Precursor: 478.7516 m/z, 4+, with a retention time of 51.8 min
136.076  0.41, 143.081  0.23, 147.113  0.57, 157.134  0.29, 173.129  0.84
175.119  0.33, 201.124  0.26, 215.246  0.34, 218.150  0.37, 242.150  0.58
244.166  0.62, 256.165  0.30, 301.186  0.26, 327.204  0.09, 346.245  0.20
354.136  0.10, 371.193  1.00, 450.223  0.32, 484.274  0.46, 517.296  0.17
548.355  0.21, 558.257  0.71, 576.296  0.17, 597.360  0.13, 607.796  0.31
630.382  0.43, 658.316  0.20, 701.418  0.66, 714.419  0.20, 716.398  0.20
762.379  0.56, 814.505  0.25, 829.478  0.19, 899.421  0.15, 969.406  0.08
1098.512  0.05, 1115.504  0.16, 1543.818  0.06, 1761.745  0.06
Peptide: LQELLTVSEHWDDKAK
Chance of being right: 99%
Mods: none
Formula: C85H134N22O28
Monoisotopic mass: 1910.9738 Da
Protein: Lysine-specific demethylase 5B (Kdm5b, Q80Y84)
Organism: Mus musculus
Residues the ladder does not order: L1-Q2, S8-E9
Fragment assignments:
136.076  0.41 = ?, 143.081  0.23 = ?, 147.113  0.57 = y1, 157.134  0.29 = ?, 173.129  0.84 = ?
175.119  0.33 = ?, 201.124  0.26 = y2-NH3, 215.246  0.34 = ?, 218.150  0.37 = y2, 242.150  0.58 = b2
244.166  0.62 = ?, 256.165  0.30 = ?, 301.186  0.26 = ?, 327.204  0.09 = ?, 346.245  0.20 = y3
354.136  0.10 = ?, 371.193  1.00 = b3, 450.223  0.32 = y7^2, 484.274  0.46 = b4, 517.296  0.17 = ?
548.355  0.21 = ?, 558.257  0.71 = y9^2, 576.296  0.17 = y5, 597.360  0.13 = b5, 607.796  0.31 = y10^2
630.382  0.43 = ?, 658.316  0.20 = y11^2, 701.418  0.66 = ?, 714.419  0.20 = ?, 716.398  0.20 = ?
762.379  0.56 = y6, 814.505  0.25 = ?, 829.478  0.19 = ?, 899.421  0.15 = ?, 969.406  0.08 = ?
1098.512  0.05 = ?, 1115.504  0.16 = y9, 1543.818  0.06 = ?, 1761.745  0.06 = ?

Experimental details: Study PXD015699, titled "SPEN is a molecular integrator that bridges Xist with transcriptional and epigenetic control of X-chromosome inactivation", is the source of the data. The biological material was derived from Mus musculus. The sample: material: nuclear extract; extract: GFP-trap immunoprecipitate. Proteolysis was carried out with trypsin. Fragmentation by HCD; spectra measured on Q Exactive HF-X.